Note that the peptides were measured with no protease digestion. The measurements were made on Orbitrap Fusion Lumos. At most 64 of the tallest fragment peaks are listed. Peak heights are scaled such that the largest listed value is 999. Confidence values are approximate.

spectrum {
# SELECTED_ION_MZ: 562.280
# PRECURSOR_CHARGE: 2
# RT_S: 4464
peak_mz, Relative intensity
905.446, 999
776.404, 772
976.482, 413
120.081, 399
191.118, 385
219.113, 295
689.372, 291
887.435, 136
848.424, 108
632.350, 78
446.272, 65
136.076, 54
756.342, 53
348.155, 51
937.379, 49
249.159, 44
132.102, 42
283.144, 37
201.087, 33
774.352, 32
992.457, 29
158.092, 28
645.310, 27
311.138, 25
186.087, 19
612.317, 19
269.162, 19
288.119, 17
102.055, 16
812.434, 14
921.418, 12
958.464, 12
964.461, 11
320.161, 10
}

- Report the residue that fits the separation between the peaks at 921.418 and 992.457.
  It works out to 71.039, which fits alanine (A) (residue mass 71.037).

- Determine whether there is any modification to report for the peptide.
  No, none.

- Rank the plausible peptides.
  1) FAESGWRSAL	confident

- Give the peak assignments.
  905.446 → y8
776.404 → y7
976.482 → y9
120.081 → imm(F)
191.118 → a2
219.113 → b2
689.372 → y6
887.435 → y8-H2O
632.350 → y5
446.272 → y4
348.155 → b3
132.102 → y1
201.087 → AE internal
992.457 → b9
288.119 → AES internal
102.055 → imm(E)
921.418 → b8
958.464 → y9-H2O
964.461 → a9
320.161 → a3

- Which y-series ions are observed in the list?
  y1, y4, y5, y6, y7, y8 and y9.

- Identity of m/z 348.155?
  The peak at m/z 348.155 is assigned to b3, which represents the first 3 residues (FAE), charge 1+.

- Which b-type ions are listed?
  b2, b3, b8 and b9.